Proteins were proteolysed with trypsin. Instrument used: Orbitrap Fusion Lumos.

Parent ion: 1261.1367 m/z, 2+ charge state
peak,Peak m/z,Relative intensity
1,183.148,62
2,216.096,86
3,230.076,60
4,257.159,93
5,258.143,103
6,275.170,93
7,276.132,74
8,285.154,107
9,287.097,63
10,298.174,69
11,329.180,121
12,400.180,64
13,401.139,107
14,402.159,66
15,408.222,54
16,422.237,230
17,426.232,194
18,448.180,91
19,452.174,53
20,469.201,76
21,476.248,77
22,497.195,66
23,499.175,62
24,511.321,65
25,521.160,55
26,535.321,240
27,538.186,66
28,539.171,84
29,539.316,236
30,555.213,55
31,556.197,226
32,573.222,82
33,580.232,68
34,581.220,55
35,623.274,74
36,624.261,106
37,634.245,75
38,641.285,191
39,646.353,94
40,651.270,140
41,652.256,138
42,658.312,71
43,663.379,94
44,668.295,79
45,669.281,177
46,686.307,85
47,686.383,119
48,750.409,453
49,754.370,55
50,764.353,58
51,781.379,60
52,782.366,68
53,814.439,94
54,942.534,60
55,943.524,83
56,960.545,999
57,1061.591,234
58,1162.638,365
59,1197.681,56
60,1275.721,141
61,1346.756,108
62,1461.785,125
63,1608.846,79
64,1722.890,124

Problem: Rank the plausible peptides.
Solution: {"ATNDNGLINFDAITTPISQLFQK": "99%"}

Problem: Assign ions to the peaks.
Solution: 216.096: int(TN) | 230.076: int(ND) | 257.159: y2-H2O | 258.143: y2-NH3 | 275.170: y2 | 276.132: int(FQ) | 285.154: int(NGL) | 287.097: int(DNG) | 298.174: int(PIS) | 329.180: int(ISQ) | 400.180: int(DNGL) | 401.139: int(NDNG) | 402.159: b4 | 422.237: y3 | 426.232: int(PISQ) | 448.180: int(NFDA) | 476.248: int(SQLF) | 499.175: b5-NH3 | 535.321: y4 | 539.316: int(PISQL) | 555.213: b6-H2O | 556.197: b6-NH3 | 573.222: b6 | 646.353: y5-NH3 | 658.312: a7 | 663.379: y5 | 668.295: b7-H2O | 669.281: b7-NH3 | 686.307: b7 | 686.383: int(PISQLF) | 750.409: y6 | 781.379: b8-H2O | 782.366: b8-NH3 | 942.534: y8-H2O | 943.524: y8-NH3 | 960.545: y8 | 1061.591: y9 | 1162.638: y10 | 1275.721: y11 | 1346.756: y12 | 1461.785: y13 | 1608.846: y14 | 1722.890: y15

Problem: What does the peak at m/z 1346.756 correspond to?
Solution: At m/z 1346.756: y12, corresponding to the last 12 residues (AITTPISQLFQK), charge 1+.

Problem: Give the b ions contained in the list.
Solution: b4, b6 and b7.

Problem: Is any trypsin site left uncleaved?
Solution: No missed cleavages.